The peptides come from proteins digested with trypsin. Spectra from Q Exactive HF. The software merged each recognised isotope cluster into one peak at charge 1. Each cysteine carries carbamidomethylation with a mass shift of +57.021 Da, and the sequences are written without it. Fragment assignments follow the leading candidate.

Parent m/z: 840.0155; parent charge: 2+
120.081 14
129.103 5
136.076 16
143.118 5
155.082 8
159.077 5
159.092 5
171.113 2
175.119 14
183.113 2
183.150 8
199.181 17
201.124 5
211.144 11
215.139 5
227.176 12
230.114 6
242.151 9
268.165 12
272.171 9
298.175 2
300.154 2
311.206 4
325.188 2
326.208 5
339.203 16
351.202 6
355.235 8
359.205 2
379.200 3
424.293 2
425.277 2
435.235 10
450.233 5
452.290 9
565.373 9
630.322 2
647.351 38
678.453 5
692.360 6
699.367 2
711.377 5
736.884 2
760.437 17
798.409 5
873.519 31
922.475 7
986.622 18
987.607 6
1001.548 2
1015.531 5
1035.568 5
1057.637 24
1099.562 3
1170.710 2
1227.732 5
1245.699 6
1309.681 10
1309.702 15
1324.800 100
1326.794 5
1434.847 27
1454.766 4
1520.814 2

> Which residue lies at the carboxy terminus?
That is arginine (R).

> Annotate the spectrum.
1324.800 y12, 647.351 y5, 873.519 y7, 1434.847 y13-H2O, 1057.637 y9, 199.181 a2, 760.437 y6, 339.203 int(LQP), 175.119 y1, 120.081 immonium F, 227.176 b2, 268.165 int(PGL), 211.144 int(IP), 565.373 int(PGLAIL), 242.151 int(LQ), 452.290 b4, 183.150 int(IP-CO), 355.235 b3, 155.082 int(PG), 143.118 int(GL-CO), 630.322 y5-NH3, 424.293 a4, 171.113 int(GL)

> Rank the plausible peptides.
ILQPGLAILIPFIDR
ID confidence: 0.99
Runners-up: none

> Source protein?
Band 7 domain-containing protein (SMACR_03353, A0A8S8ZJN3), residues 111 to 125.

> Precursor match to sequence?
The calculated m/z is 840.0164, so the error is -1.0 ppm.